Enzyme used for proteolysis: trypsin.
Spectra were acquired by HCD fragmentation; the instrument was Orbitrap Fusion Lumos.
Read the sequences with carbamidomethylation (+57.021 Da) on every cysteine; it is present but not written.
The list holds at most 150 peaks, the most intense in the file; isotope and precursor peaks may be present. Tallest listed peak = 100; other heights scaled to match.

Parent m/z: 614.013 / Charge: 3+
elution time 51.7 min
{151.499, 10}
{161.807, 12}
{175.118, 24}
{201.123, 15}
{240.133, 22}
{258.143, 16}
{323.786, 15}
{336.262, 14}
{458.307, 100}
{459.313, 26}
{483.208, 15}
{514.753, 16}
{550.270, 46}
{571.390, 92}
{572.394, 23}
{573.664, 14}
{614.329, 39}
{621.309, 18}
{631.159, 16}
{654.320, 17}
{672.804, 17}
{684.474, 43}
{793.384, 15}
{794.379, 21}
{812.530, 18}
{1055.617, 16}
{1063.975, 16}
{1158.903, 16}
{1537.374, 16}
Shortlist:
- EKSAQQLNEQLLGLLR [90%]
Modifications: none | Chemical formula: C79H138N24O26 | Theoretical neutral mass: 1839.0214 Da | Matched intensity: 57% | Residues the ladder does not order: E1-K2, S3-L7, N8-E9, G13-L15
Matched peaks: 175.118 -> y1; 458.307 -> y4; 571.390 -> y5; 684.474 -> y6; 812.530 -> y7; 1055.617 -> y9; 258.143 -> b2; 514.753 -> b9^2+; 240.133 -> b2-18; 654.320 -> b6-18; 459.313 -> y4 isotope; 572.394 -> y5 isotope